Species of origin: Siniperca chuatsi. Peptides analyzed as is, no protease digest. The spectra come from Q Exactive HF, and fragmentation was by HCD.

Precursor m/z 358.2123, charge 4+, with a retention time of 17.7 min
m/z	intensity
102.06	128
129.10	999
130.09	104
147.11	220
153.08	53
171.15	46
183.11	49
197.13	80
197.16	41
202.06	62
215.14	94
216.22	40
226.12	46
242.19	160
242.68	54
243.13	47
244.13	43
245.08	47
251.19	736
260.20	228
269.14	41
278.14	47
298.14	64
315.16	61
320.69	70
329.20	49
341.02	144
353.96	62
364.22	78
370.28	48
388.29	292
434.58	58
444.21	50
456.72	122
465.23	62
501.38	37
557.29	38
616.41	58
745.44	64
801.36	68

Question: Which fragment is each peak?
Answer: 147.11 is y1+, 260.20 is y2+, 388.29 is y3+, 501.38 is y4+, 251.19 is y4++, 616.41 is y5+, 745.44 is y6+, 434.58 is y11+++, 315.16 is b3+, 465.23 is b8++, 129.10 is y1-H2O+, 130.09 is y1-NH3+, 242.19 is y2-H2O+, 370.28 is y3-H2O+, 242.68 is y4-NH3++, 364.22 is y6-H2O++, 183.11 is b2-NH3+, 298.14 is b3-NH3+, 278.14 is b5-NH3++, 456.72 is b8-NH3++, 353.96 is precursor-NH3++++, 215.14 is internal-EI-CO, 243.13 is internal-EI, 244.13 is internal-DK, 245.08 is internal-ED, 444.21 is internal-ADKE, 102.06 is imm(E)

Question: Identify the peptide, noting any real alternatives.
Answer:
- KADKEIEDLKIK, probability 0.99

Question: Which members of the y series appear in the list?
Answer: y1, y2, y3, y4, y5, y6 and y11.